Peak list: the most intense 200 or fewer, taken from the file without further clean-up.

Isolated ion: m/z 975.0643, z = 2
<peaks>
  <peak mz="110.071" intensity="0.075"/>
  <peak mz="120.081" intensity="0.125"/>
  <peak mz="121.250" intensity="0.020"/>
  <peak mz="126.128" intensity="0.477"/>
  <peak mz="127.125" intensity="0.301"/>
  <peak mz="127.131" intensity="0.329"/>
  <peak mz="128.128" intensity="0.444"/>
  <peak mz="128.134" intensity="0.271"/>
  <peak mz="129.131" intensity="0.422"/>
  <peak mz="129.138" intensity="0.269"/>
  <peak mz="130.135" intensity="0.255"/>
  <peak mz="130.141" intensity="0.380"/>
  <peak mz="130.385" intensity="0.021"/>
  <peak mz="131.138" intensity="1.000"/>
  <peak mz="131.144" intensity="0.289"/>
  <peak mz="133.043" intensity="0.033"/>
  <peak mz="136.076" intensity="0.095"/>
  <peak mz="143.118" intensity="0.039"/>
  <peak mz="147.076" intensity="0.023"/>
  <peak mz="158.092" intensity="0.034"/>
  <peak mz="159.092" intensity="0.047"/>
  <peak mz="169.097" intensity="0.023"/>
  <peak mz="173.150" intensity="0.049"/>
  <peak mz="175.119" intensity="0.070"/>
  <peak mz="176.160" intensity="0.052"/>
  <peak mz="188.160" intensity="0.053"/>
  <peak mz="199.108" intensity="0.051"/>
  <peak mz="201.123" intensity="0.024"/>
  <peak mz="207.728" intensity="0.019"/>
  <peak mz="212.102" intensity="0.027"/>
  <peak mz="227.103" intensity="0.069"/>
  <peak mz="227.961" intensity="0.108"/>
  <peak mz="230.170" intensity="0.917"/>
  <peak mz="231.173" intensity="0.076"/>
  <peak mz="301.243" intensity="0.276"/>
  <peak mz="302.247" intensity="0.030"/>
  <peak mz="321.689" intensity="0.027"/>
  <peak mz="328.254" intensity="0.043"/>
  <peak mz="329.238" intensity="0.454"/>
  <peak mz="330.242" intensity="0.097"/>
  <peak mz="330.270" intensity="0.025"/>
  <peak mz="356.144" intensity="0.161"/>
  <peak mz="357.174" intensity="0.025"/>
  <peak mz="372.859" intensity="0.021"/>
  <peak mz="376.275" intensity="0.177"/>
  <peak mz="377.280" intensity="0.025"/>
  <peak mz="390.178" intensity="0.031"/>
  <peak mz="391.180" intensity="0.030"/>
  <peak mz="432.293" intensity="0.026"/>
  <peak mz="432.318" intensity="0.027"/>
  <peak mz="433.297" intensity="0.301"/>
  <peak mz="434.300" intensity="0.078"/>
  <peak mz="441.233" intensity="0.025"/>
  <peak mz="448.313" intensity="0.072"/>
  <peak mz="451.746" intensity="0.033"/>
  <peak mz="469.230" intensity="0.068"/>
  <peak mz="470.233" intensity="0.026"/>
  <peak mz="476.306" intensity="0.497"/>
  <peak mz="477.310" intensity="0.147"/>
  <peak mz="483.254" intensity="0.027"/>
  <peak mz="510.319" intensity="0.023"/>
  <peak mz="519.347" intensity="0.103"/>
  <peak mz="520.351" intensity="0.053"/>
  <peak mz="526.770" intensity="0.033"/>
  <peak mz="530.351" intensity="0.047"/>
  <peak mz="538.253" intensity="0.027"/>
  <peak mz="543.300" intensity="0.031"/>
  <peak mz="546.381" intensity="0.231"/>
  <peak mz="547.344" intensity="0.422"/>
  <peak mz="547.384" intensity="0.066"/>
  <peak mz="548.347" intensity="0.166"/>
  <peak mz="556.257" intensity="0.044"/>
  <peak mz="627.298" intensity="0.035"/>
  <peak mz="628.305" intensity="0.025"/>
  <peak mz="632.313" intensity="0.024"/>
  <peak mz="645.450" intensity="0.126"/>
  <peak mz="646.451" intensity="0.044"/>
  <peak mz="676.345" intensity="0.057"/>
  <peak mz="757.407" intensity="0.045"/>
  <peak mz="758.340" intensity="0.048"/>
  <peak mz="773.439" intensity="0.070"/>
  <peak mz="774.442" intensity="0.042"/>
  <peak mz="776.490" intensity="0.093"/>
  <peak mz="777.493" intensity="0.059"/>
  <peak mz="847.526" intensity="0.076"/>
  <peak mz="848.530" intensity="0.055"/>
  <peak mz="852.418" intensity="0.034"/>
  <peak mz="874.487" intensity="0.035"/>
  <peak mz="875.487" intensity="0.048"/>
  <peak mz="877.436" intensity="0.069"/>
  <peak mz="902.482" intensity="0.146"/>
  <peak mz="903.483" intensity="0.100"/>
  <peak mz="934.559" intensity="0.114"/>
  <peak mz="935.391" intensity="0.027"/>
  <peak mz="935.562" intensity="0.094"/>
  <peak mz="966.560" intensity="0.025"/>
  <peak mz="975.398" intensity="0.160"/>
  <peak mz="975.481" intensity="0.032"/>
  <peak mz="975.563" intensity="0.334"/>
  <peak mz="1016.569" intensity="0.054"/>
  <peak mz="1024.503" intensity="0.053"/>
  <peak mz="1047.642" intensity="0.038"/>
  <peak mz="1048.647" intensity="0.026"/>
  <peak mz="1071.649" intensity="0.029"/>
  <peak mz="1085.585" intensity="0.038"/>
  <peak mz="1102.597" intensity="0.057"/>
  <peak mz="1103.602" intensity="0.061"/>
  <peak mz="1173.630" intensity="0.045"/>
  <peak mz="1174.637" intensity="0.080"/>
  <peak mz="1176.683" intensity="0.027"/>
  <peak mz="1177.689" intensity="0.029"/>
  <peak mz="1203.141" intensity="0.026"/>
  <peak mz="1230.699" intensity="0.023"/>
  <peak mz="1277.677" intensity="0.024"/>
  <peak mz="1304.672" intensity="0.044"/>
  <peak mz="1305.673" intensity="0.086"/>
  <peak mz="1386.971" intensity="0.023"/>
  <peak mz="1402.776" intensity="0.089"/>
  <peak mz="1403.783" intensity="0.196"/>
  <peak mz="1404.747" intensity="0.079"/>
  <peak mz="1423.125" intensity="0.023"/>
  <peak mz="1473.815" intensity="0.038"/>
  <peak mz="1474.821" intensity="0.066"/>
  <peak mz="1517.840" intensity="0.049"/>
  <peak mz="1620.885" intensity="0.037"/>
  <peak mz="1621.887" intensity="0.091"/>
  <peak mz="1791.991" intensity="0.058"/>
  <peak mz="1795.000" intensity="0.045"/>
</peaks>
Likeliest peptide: [+229.1629]-VFAPEEISAMVLGK[+229.1629]
Match confidence: 0.99
PTMs: a TMT 6/10/11-plex tag on the N-terminus and a TMT 6/10/11-plex tag on K14; Formula: C84[13C]8H151N17[15N]2O24S; Calculated monoisotopic mass: 1948.1109 Da; Error: +1.6 ppm; Backbone bonds with an ion: 12 of 13; Organism: Drosophila melanogaster; Stretches of unproven order: P4-E5
Annotation:
120.081  immonium F
126.128  reporter ion
127.125  reporter ion
127.131  reporter ion
128.128  reporter ion
128.134  reporter ion
129.131  reporter ion
129.138  reporter ion
130.135  reporter ion
130.141  reporter ion
131.138  reporter ion
131.144  reporter ion
169.097  AP internal
199.108  PE-CO internal
201.123  IS internal
227.103  PE internal
230.170  whole tag
231.173  whole tag 13C
301.243  a1
302.247  a1 13C
329.238  b1
330.242  b1 13C
356.144  PEE internal
376.275  y1
377.280  y1 13C
433.297  y2
434.300  y2 13C
448.313  a2
469.230  PEEI internal
470.233  PEEI internal 13C
476.306  b2
477.310  b2 13C
519.347  a3
520.351  a3 13C
546.381  y3
547.344  b3
547.384  y3 13C
548.347  b3 13C
556.257  PEEIS internal
627.298  PEEISA internal
628.305  PEEISA internal 13C
645.450  y4
646.451  y4 13C
773.439  b5
774.442  b5 13C
776.490  y5
777.493  y5 13C
847.526  y6
848.530  y6 13C
874.487  a6
902.482  b6
903.483  b6 13C
934.559  y7
935.562  y7 13C
1047.642  y8
1048.647  y8 13C
1102.597  b8
1103.602  b8 13C
1173.630  b9
1176.683  y9
1177.689  y9 13C
1304.672  b10
1402.776  y11
1473.815  y12
1474.821  y12 13C
1620.885  y13

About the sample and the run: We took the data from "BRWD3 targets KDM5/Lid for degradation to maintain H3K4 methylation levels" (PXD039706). Organism: Drosophila melanogaster. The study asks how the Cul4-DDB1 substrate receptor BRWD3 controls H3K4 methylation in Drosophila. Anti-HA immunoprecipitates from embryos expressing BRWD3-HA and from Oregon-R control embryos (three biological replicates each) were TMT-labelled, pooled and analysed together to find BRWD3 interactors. Sample conditions: material: embryos; time: 18-24 h after egg laying; extract: anti-HA immunoprecipitation; mixed conditions: BRWD3-HA IP and Oregon-R control IP, 3 replicates each. The digesting enzyme was trypsin. Fragmentation was carried out by HCD, with Orbitrap Fusion as the instrument.